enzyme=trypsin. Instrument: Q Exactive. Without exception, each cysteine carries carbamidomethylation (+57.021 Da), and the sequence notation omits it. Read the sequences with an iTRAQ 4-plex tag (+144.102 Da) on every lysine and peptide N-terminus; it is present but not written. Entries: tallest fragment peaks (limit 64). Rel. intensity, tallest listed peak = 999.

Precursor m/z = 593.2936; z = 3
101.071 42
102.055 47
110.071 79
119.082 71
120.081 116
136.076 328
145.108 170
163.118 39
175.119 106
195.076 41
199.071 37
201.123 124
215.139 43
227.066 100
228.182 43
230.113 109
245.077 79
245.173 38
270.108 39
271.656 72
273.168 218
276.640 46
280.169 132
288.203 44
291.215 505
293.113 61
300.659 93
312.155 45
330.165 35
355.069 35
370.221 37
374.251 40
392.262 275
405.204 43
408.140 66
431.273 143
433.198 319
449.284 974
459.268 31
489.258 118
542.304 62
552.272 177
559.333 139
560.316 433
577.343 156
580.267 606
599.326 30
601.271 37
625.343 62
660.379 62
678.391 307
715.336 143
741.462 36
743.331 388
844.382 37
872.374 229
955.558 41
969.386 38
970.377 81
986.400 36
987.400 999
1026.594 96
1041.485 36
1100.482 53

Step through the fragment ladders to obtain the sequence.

Neutral precursor mass: 1776.859 Da, from m/z 593.2936 at charge 3+.

y ions read from the C-terminal end; the starting point is water plus a proton (19.018):
y1 291.215: +272.197 = K(+144.10)
y2 392.262: +101.047 = T
y3 449.284: +57.022 = G
y4 577.343: +128.059 = Q
y5 678.391: +101.048 = T
Last y ion to whole peptide (MH+): 1099.48 = residues left unassigned

The b ladder begins at 1.007 (a proton) and is read from the N-terminus:
b1 273.168: +272.161 = Q with the terminal +144.10
b2 433.198: +160.030 = C(+57.02)
b3 580.267: +147.069 = F
b4 743.331: +163.064 = Y
b5 872.374: +129.043 = E
b6 987.400: +115.026 = D
b7 1100.482: +113.082 = L/I

The peptide that matches is QCFYEDITQGTK, with a calculated mass of 1776.860 Da. Telling L from I takes more than these masses.

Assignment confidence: 0.99
Ions assigned: Imm-Q 101.071, Imm-E 102.055, Imm-F 120.081, Imm-Y 136.076, intact tag 145.108, internal-IT 215.139, internal-ED-H2O 227.066, internal-TQ 230.113, internal-ED 245.077, a1 245.173, b1 273.168, y4-H2O²⁺ 280.169, y1 291.215, internal-YE 293.113, internal-DIT-H2O 312.155, internal-DIT 330.165, y2-H2O 374.251, y2 392.262, a2 405.204, internal-YED 408.140, y3-H2O 431.273, b2 433.198, y3 449.284, a3 552.272, y4-H2O 559.333, y4-NH3 560.316, y4 577.343, b3 580.267, y5-H2O 660.379, y5 678.391, a4 715.336, b4 743.331, a5 844.382, b5 872.374, b6-H2O 969.386, b6-NH3 970.377, b6 987.400, b7 1100.482